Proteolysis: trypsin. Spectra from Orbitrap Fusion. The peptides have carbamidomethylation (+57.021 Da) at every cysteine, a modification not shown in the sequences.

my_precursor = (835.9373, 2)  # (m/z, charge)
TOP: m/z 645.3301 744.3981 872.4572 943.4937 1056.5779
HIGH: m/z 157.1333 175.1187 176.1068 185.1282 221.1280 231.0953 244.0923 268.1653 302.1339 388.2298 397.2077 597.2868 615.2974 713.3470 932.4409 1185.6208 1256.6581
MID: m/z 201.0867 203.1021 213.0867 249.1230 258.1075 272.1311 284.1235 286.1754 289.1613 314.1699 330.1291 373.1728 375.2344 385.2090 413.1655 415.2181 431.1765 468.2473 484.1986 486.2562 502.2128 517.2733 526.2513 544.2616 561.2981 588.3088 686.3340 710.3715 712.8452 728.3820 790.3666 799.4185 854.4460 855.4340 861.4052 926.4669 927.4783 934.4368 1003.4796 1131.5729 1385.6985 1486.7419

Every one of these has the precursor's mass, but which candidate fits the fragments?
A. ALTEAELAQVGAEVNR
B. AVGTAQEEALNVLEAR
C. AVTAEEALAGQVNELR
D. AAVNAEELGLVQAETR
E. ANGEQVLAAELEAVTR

Candidate A. Number of matched b and y ions: 22 for A, 1 for B, 1 for C, 2 for D and 3 for E.

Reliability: 99%
Fragment matches: a(2) = 157.1333, y(1) = 175.1187, b(2) = 185.1282, internal EA = 201.0867, internal TE-CO = 203.1021, internal TE-H2O = 213.0867, internal TE = 231.0953, internal GAE = 258.1075, b(3)-H2O = 268.1653, internal TEA-H2O = 284.1235, b(3) = 286.1754, y(2) = 289.1613, internal TEA = 302.1339, internal AEL = 314.1699, internal EAE = 330.1291, internal AELA = 385.2090, y(3) = 388.2298, b(4)-H2O = 397.2077, b(4) = 415.2181, internal TEAE = 431.1765, b(5)-H2O = 468.2473, b(5) = 486.2562, y(4) = 517.2733, y(5) = 588.3088, b(6)-H2O = 597.2868, b(6) = 615.2974, y(6) = 645.3301, b(7)-H2O = 710.3715, b(7) = 728.3820, y(7) = 744.3981, b(8) = 799.4185, y(8)-H2O = 854.4460, y(8)-NH3 = 855.4340, y(8) = 872.4572, y(9)-NH3 = 926.4669, b(9) = 927.4783, y(9) = 943.4937, y(10) = 1056.5779, y(11) = 1185.6208, y(12) = 1256.6581, y(13) = 1385.6985, y(14) = 1486.7419
Looks chimeric with: FTDQFDAATFDDKAAANDADLSR (3+), giving b(2) = 249.1230, y(3) = 375.2344, y(5) = 561.2981, y(7) = 790.3666, y(8) = 861.4052, y(9) = 932.4409, y(10) = 1003.4796, y(11) = 1131.5729